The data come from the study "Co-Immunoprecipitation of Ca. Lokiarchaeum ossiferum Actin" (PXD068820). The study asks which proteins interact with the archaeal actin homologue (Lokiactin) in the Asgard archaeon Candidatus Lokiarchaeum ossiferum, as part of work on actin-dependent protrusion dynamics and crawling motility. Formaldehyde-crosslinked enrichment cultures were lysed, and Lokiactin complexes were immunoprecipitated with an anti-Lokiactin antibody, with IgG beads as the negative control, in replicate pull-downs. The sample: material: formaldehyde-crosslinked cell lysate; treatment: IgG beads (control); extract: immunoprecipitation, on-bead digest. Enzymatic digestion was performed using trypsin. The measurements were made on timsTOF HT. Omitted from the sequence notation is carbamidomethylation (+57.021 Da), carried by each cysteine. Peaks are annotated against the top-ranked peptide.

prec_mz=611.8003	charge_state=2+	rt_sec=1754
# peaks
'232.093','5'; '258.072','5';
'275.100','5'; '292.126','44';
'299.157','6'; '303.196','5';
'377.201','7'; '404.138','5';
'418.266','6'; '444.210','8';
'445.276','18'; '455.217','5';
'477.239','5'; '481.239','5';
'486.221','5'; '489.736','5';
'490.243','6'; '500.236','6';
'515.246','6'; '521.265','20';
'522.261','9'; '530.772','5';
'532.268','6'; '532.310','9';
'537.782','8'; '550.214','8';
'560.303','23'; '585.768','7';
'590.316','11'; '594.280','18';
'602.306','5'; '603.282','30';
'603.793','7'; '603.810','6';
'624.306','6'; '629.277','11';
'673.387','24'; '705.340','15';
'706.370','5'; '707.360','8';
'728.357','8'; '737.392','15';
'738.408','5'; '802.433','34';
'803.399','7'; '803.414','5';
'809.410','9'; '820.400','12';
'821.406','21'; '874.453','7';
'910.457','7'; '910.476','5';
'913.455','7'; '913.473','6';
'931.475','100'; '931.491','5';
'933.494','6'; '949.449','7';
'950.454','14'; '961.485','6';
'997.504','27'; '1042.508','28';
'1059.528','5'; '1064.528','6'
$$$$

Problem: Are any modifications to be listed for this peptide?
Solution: None to report.

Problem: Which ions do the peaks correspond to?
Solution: y5 = 445.28; y6 = 560.30; y7 = 673.39; y8 = 802.43; y9 = 931.48; y10 = 1059.53; b2 = 292.13; b4 = 550.21; y9-H2O = 913.46; y10-NH3 = 1042.51; y10-H2O++ = 521.27; b2-NH3 = 275.10; precursor-NH3++ = 603.28; int(QEEL) = 500.24

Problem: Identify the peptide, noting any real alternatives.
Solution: YQEELDAAVGK
Chance of being right: 0.99